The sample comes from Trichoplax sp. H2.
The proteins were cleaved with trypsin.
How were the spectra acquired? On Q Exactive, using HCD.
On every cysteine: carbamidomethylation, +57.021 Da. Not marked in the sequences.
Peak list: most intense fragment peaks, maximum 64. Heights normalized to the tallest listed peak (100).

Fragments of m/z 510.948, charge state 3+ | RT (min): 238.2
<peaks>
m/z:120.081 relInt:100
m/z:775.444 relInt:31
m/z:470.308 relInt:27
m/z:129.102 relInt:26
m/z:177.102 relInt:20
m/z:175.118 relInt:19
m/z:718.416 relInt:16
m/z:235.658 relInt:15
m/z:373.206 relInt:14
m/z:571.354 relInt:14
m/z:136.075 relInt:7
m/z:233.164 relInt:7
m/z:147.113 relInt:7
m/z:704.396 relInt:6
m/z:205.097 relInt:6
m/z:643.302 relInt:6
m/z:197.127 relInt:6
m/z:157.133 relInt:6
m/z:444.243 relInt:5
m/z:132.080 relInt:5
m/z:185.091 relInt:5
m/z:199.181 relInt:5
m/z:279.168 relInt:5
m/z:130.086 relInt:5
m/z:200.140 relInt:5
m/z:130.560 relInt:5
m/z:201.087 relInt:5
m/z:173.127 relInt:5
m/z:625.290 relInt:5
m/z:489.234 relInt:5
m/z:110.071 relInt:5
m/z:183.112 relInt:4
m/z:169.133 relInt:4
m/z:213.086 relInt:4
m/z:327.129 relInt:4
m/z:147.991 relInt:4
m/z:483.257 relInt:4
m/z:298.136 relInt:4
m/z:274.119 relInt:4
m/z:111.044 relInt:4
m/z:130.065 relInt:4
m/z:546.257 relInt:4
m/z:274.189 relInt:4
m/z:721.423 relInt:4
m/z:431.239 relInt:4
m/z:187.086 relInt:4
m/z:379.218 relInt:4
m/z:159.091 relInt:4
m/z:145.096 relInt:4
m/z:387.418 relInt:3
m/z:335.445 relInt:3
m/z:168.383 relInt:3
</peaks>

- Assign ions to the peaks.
  120.08 [imm F] | 169.13 [internal PV-CO] | 175.12 [y1] | 177.10 [internal GF-CO] | 197.13 [internal PV] | 205.10 [internal GF] | 213.09 [b2-NH3] | 235.66 [y4++] | 274.19 [y2] | 379.22 [y7-H2O++] | 470.31 [y4] | 571.35 [y5] | 625.29 [b6-H2O] | 643.30 [b6] | 718.42 [y6] | 775.44 [y7]

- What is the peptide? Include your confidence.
  QTALDNIGFTPVVR
Estimated confidence: confident

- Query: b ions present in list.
  b6.